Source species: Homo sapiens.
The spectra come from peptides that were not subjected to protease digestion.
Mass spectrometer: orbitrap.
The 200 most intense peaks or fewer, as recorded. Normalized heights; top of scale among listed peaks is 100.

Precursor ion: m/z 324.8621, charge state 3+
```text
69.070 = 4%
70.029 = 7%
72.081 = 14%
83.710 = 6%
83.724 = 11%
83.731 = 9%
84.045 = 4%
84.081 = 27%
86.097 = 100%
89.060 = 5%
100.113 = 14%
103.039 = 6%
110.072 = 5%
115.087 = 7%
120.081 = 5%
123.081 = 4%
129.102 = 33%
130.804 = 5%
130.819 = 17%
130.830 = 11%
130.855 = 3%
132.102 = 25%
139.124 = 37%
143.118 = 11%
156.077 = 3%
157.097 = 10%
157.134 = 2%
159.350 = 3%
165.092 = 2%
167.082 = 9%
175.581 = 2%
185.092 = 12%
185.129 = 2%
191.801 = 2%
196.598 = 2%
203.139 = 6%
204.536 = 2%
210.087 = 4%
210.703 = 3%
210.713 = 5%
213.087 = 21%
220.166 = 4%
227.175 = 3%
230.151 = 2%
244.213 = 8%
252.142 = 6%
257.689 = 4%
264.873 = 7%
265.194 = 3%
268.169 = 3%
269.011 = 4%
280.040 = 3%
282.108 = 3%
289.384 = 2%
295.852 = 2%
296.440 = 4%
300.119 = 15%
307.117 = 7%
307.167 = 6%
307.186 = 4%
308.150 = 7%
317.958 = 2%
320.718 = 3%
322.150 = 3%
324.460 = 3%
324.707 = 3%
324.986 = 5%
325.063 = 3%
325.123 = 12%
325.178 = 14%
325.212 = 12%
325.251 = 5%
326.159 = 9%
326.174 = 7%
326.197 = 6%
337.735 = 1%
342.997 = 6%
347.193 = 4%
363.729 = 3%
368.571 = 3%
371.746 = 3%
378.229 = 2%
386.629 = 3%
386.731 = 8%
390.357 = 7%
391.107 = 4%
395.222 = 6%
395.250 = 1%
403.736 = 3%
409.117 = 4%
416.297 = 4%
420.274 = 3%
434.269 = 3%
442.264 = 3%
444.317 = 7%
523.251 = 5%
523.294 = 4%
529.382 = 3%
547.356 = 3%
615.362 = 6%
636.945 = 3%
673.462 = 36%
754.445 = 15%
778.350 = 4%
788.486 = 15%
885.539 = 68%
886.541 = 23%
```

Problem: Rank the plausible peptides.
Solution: SPDTKKIAL
Confidence: almost certain

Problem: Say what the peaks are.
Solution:
- 132.102: y1
- 203.139: y2
- 444.317: y4
- 673.462: y6
- 788.486: y7
- 885.539: y8
- 295.852: y8^3
- 185.092: b2
- 300.119: b3
- 185.129: y2-H2O
- 434.269: y8-H2O^2
- 167.082: b2-H2O
- 282.108: b3-H2O
- 157.097: a2
- 84.081: imm K-NH3
- 86.097: imm L/I
- 886.541: y8 isotope